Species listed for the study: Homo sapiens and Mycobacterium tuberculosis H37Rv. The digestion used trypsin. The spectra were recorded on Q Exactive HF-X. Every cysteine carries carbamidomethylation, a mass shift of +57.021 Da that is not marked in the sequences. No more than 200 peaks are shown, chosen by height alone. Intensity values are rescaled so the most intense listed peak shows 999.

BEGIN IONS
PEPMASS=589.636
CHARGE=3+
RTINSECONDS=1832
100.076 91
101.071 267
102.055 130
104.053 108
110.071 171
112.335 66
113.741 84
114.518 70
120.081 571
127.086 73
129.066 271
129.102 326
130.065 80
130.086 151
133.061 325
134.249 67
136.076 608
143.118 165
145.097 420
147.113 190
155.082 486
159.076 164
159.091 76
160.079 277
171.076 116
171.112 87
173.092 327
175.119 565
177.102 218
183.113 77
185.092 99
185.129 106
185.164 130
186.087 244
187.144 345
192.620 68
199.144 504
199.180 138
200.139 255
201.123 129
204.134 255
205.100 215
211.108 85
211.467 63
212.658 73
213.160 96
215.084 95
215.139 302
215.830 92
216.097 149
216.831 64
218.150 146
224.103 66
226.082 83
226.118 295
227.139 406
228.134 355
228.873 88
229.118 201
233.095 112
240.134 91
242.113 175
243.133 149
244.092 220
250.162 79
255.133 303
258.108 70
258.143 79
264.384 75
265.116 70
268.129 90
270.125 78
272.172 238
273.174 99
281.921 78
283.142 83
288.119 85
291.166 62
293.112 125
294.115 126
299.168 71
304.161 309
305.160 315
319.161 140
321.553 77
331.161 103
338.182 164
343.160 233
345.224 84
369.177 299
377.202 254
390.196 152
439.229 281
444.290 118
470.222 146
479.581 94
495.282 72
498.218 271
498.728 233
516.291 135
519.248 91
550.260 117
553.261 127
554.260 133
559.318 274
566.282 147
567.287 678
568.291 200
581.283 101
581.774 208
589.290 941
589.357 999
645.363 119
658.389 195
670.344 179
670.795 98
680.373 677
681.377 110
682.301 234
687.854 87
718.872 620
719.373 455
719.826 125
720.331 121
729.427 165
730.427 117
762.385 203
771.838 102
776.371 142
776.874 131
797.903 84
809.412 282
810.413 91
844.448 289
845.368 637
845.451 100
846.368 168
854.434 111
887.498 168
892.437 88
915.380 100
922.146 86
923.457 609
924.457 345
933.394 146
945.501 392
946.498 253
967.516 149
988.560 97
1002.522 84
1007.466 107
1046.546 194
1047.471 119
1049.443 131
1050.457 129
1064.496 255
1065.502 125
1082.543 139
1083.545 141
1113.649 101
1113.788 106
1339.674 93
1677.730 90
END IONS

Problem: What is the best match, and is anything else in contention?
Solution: ATASPGSLDLEQHELAK
Probability: 99%
Runners-up: none in contention

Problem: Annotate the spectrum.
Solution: 147.11 is y1, 218.15 is y2, 299.17 is y5 2+, 854.43 is y7, 967.52 is y8, 1082.54 is y9, 1339.67 is y12, 670.34 is y12 2+, 718.87 is y13 2+, 762.39 is y14 2+, 797.90 is y15 2+, 173.09 is b2, 331.16 is b4, 129.10 is y1-H2O, 130.09 is y1-NH3, 200.14 is y2-H2O, 201.12 is y2-NH3, 155.08 is b2-H2O, 226.12 is b3-H2O, 554.26 is b7-H2O, 145.10 is a2, 101.07 is imm Q, 102.06 is imm E, 110.07 is imm H, 719.37 is y13 2+ isotope, 1083.55 is y9 isotope
Probable second peptide in the scan: GAGFYEYADGK [z=2] - 129.07 is b2, 186.09 is b3, 204.13 is y2, 319.16 is y3, 390.20 is y4, 553.26 is y5, 682.30 is y6, 845.37 is y7